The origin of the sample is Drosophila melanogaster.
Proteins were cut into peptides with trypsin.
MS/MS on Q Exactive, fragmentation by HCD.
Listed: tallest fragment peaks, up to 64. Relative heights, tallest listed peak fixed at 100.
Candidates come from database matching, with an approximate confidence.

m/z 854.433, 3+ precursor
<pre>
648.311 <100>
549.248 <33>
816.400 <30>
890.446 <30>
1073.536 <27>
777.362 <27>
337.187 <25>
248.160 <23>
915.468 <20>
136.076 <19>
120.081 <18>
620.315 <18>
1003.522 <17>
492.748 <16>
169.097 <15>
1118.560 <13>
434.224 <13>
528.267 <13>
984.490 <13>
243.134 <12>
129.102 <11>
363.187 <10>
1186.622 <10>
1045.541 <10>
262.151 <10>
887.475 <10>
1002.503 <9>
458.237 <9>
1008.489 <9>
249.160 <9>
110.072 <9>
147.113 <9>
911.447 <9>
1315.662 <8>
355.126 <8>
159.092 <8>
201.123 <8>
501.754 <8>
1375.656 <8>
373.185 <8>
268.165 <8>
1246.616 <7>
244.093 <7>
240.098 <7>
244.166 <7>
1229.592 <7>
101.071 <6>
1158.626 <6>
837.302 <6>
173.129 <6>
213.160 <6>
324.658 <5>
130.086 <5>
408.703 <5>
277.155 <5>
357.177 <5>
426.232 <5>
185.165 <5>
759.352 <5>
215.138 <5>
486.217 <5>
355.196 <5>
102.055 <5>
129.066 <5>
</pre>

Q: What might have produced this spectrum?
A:
  RDNYVPAVSALEQDIIEVDADTK, strong, 95%

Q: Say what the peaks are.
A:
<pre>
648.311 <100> b5
549.248 <33> ?
816.400 <30> b7
890.446 <30> y8
1073.536 <27> b10
777.362 <27> y7
337.187 <25> ?
248.160 <23> y2
915.468 <20> b8
136.076 <19> immonium Y
120.081 <18> ?
620.315 <18> a5
1003.522 <17> y9
492.748 <16> b9-H2O^2+
169.097 <15> internal PA
1118.560 <13> y10
434.224 <13> y4
528.267 <13> b10-H2O^2+
984.490 <13> b9-H2O
243.134 <12> internal LE
129.102 <11> y1-H2O
363.187 <10> y3
1186.622 <10> b11
1045.541 <10> a10
262.151 <10> ?
887.475 <10> a8
1002.503 <9> b9
458.237 <9> b8^2+
1008.489 <9> ?
249.160 <9> ?
110.072 <9> ?
147.113 <9> y1
911.447 <9> ?
1315.662 <8> b12
355.126 <8> ?
159.092 <8> ?
201.123 <8> ?
501.754 <8> b9^2+
1375.656 <8> y12
373.185 <8> b6^2+
268.165 <8> internal VPA
1246.616 <7> y11
244.093 <7> internal QD
240.098 <7> ?
244.166 <7> ?
1229.592 <7> y11-NH3
101.071 <6> immonium Q
1158.626 <6> a11
837.302 <6> ?
173.129 <6> ?
213.160 <6> ?
324.658 <5> b5^2+
130.086 <5> y1-NH3
408.703 <5> b7^2+
277.155 <5> ?
357.177 <5> internal QDI
426.232 <5> internal PAVSA
185.165 <5> ?
759.352 <5> y7-H2O
215.138 <5> internal LE-CO
486.217 <5> internal LEQD
355.196 <5> internal PAVS
102.055 <5> immonium E
129.066 <5> ?
</pre>

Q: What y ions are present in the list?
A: y1, y2, y3, y4, y7, y8, y9, y10, y11 and y12.

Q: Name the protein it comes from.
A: Small ribosomal subunit protein eS17 (RpS17, P17704), residues 81 to 103.

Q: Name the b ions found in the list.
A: b5, b6, b7, b8, b9, b10, b11 and b12.

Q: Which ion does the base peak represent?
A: At m/z 648.311: b5, corresponding to the first 5 residues (RDNYV), charge 1+.